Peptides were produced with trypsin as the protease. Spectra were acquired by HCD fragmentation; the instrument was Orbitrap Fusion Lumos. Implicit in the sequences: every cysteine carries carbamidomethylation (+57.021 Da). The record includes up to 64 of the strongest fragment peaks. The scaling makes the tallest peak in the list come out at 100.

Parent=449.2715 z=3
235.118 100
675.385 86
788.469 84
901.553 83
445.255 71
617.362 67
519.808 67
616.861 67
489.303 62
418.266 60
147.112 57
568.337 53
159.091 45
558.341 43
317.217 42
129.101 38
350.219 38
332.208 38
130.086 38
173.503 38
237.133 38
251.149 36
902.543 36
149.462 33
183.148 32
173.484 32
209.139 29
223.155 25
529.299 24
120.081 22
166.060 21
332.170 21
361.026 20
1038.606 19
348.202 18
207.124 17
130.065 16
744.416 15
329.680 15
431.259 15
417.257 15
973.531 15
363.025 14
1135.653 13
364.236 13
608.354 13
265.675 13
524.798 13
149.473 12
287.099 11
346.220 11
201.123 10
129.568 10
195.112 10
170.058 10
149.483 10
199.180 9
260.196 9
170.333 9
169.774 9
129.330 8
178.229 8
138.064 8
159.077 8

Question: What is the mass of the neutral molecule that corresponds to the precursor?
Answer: 1344.793 Da, where the mass equals 3 times (m/z − 1.00728).

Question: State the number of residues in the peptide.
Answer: Length: 12 residues.

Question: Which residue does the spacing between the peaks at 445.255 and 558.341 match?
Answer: The step is 113.086; leucine or isoleucine (L/I) has residue mass 113.084 and matches it.

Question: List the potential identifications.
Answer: IPPHLLWATGLK
Estimated confidence: secure
Alternatives: none

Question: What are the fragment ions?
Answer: y1+ +K = 147.112 | y2+ +L = 260.196 | y3+ +G = 317.217 | y4+ +T = 418.266 | y5+ +A = 489.303 | y6+ +W = 675.385 | y7+ +L = 788.469 | y8+ +L = 901.553 | y9+ +H = 1038.606 | y9++ = 519.808 | y10+ +P = 1135.653 | y10++ = 568.337 | y11++ +P = 616.861 | b4+ = 445.255 | b5+ +L = 558.341 | y1-H2O+ = 129.101 | y1-NH3+ = 130.086 | y4-NH3++ = 201.123 | y6-NH3++ = 329.680 | y11-NH3++ = 608.354 | a2+ = 183.148 | internal TG = 159.077 | internal PP = 195.112 | internal PH-CO = 207.124 | internal HL-CO = 223.155 | internal PH = 235.118 | internal HL = 251.149 | internal PPH = 332.170 | internal PHL = 348.202 | internal HLL = 364.236 | internal PPHLLW = 744.416 | imm W = 159.091 | y11++ iso1 = 617.362

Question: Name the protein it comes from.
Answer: C->U-editing enzyme APOBEC-1 (Apobec1, P51908), residues 218 to 229.